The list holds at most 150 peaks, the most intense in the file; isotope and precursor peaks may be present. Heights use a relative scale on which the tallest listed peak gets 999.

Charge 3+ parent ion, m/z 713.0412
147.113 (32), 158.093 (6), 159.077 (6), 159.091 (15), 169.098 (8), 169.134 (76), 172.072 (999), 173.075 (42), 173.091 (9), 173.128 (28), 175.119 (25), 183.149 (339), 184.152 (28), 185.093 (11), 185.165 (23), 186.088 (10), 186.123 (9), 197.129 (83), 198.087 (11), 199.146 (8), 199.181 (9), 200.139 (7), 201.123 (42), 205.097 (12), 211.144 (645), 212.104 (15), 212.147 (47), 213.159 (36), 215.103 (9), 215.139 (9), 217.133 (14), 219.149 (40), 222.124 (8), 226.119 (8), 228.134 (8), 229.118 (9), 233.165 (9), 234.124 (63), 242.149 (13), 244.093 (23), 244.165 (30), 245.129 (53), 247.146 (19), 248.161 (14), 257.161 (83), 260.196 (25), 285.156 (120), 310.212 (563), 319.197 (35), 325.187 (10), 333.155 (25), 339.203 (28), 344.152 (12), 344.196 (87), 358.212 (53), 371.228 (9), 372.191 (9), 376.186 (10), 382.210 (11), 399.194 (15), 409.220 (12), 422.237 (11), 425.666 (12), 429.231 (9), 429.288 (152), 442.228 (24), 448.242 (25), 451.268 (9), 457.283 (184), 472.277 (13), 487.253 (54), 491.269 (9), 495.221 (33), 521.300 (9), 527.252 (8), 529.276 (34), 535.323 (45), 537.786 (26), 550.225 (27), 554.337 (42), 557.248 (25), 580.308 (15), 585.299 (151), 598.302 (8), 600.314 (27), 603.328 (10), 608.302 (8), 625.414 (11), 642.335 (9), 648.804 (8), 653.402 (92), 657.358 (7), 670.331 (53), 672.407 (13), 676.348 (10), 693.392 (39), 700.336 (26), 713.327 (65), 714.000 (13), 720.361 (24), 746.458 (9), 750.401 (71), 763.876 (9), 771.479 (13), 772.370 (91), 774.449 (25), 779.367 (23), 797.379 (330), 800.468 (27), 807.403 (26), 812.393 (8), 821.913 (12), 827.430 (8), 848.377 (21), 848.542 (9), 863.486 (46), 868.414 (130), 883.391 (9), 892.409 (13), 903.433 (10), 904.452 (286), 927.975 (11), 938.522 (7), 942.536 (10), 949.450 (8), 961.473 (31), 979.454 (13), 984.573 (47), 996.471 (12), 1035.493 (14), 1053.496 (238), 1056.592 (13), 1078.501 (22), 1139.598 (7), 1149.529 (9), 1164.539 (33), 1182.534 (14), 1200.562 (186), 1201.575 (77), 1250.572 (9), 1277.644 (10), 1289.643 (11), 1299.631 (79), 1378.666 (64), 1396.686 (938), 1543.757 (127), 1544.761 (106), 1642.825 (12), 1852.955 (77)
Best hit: [+57.0215]-GGIPLVFPVFGQAPDHEATK
How sure: moderate
Fragment ions:
147.113,y1
158.093,int(GQ-CO)
169.098,int(AP)
169.134,int(PV-CO)
172.072,b2
173.075,b2 isotope
173.091,int(AT)
183.149,int(IP-CO)
184.152,int(IP-CO) isotope
185.165,int(LV-CO)
186.088,int(GQ)
197.129,int(PV)
205.097,int(FG)
211.144,int(IP)
212.147,int(IP) isotope
213.159,int(LV)
217.133,int(FP-CO)
219.149,int(VF-CO)
245.129,int(FP)
247.146,int(VF)
248.161,y2
257.161,a3
285.156,b3
310.212,int(PLV)
319.197,y3
333.155,int(FGQ)
344.196,int(VFP)
382.210,b4
399.194,y7^2
448.242,y4
457.283,int(PLVF)
491.269,int(FPVF)
527.252,y10^2
529.276,int(PVFGQ)
550.225,int(PDHEA)
554.337,int(PLVFP)
585.299,y5
600.314,int(PVFGQA)
653.402,int(PLVFPV)
763.876,y14-NH3^2
772.370,y14^2
779.367,y7-H2O
797.379,y7
821.913,y15^2
868.414,y8
979.454,y9-NH3
996.471,y9
1035.493,y10-H2O
1053.496,y10
1200.562,y11
1201.575,y11 isotope
1299.631,y12
1378.666,y13-H2O
1396.686,y13
1543.757,y14
1544.761,y14 isotope
1642.825,y15
1852.955,y17

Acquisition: Material from Verticillium dahliae JR2 was analysed. Sample conditions: strain: JR2; material: mycelium; medium: simulated xylem medium; time: 2 days; extract: GFP pull-down eluate. The proteins had been digested by trypsin. The instrument in this experiment was Q Exactive HF. Note that fragments of known charge are reported as if singly charged.